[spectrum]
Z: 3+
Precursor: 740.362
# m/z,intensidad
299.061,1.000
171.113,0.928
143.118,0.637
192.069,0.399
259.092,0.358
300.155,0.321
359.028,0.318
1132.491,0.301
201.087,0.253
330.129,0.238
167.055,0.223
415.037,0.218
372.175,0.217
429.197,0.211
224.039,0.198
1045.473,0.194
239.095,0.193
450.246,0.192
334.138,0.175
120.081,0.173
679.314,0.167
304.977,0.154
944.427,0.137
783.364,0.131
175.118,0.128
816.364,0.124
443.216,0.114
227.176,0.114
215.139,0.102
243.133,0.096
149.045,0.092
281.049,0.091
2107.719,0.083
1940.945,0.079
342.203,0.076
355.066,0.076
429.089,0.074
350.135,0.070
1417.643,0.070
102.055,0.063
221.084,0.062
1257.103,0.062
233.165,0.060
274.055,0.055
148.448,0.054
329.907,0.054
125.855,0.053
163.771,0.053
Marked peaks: 102.055 [imm. E], 120.081 [imm. F], 143.118 [a2], 171.113 [b2], 175.118 [y1], 300.155 [b3], 330.129 [int(AEE)], 334.138 [int(FGE)], 372.175 [int(EEI)], 429.197 [b4], 450.246 [y3], 679.314 [y5], 816.364 [y6], 944.427 [y8], 1045.473 [y9], 1132.491 [y10], 1417.643 [y13]
Proposed peptides:
#1 VAEEIIFGEVSTGAHNDFQR - 0.99
Modifications: none; Chemical formula: C97H147N27O33; Calculated mass: 2218.0655 Da; Cleavages seen: 11 of 19; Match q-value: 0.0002; Precursor neutral mass: 2218.064 Da

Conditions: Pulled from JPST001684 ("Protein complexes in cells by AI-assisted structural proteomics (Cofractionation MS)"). Derived from Bacillus subtilis subsp. subtilis str. 168. The study maps protein–protein interactions in Bacillus subtilis by combining in-cell crosslinking MS, co-fractionation MS and AlphaFold-Multimer structure prediction. In this co-fractionation dataset, lysates of cells crosslinked in vivo with DSSO and of untreated cells (three replicates each) were separated by size exclusion chromatography and fractions analysed by label-free LC-MS/MS to compare co-elution profiles. The enzyme used for digestion was trypsin. Instrument: Q Exactive.